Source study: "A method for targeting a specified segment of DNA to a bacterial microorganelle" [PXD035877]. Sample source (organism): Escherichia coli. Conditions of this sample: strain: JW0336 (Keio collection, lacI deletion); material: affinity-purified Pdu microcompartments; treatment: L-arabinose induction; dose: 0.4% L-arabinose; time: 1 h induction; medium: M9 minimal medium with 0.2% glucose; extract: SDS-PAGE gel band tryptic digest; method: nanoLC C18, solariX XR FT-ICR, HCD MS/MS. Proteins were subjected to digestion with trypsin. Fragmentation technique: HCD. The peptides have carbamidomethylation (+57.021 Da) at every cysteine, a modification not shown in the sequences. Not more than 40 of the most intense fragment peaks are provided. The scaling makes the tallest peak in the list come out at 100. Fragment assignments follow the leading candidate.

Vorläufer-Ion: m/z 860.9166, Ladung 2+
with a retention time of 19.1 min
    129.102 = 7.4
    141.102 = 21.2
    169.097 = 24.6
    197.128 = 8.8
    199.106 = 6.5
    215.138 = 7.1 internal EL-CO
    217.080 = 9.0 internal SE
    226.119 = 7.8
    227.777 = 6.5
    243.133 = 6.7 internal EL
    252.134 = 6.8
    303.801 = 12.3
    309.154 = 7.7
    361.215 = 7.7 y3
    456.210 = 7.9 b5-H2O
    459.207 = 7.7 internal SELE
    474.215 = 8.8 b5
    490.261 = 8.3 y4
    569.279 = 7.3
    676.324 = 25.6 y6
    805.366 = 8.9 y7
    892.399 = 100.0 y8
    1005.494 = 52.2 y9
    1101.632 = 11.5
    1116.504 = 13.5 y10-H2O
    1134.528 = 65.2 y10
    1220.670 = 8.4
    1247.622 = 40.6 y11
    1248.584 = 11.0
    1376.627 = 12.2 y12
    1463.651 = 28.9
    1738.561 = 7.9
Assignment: SGISELEISEGEESVR
Confidence in the match: 99%
Formula: C70H117N19O31 | Intensity explained: 67% | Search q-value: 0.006 | Protein match: Biotin carboxyl carrier protein of acetyl-CoA carboxylase (accB, P0ABE0) | Location: 16-31 | Taxon: Escherichia coli | Observed mass: 1719.819 Da